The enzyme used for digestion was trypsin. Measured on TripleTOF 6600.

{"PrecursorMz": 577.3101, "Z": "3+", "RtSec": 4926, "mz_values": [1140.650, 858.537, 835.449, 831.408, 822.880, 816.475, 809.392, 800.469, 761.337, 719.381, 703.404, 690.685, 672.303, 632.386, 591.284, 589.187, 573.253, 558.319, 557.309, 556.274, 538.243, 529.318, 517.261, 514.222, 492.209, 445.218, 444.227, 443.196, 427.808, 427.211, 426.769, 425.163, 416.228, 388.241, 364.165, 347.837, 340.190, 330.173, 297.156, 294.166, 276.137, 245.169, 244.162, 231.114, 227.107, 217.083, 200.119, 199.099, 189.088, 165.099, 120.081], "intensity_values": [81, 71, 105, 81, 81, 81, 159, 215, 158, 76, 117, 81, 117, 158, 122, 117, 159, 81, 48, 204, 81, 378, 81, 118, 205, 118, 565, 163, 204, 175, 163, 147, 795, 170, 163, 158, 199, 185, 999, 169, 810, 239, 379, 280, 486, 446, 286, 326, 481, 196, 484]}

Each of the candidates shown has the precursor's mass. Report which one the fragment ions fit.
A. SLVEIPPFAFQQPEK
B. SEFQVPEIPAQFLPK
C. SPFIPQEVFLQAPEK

(B)
How many b and y ions match? 0 for A, 7 for B and 0 for C.

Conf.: 99%
Fragment assignments: 297.156 internal-PAQ | 444.227 internal-PAQF | 120.081 imm F | 189.088 a2 | 217.083 b2 | 244.162 y2 | 800.469 y7 | 492.209 b4 | 340.190 internal-PEI | 632.386 y5 | 591.284 b5 | 703.404 y6 | 557.309 internal-PAQFL